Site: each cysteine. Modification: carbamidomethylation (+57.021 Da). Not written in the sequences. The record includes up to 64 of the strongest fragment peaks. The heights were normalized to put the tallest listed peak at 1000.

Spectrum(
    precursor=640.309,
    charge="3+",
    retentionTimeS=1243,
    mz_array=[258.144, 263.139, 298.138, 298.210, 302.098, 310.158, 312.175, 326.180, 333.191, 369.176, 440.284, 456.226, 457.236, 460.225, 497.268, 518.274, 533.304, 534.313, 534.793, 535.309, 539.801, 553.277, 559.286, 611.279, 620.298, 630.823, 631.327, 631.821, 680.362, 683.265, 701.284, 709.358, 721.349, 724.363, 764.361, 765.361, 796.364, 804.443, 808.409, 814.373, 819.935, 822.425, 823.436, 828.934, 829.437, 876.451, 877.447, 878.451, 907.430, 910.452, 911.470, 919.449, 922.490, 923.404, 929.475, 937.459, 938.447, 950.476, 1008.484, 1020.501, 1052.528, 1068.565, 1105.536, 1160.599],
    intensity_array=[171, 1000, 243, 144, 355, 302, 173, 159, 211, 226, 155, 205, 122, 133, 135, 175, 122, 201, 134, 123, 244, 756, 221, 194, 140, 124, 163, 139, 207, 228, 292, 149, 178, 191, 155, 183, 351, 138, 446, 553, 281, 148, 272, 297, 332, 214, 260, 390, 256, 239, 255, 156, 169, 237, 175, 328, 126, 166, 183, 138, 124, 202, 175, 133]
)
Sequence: AFHDETLPAEGAK(+226.08)VAH 0.40 / none of these 0.60
Peaks accounted for:
- y3, 326.18
- y4, 680.36
- y6, 808.41
- y7, 937.46
- y8, 1008.48
- y9, 1105.54
- y9++, 553.28
- b6, 701.28
- b7, 814.37
- b12++, 620.30
- y7-H2O, 919.45
- y7-H2O++, 460.23
- b6-H2O, 683.27
- b7-H2O, 796.36
- b12-H2O++, 611.28
- internal PAE, 298.14

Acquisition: Biological source: Myxococcus xanthus. Peptides were produced with trypsin as the protease. Tandem mass spectra were obtained on Orbitrap Exploris 480 by means of HCD fragmentation.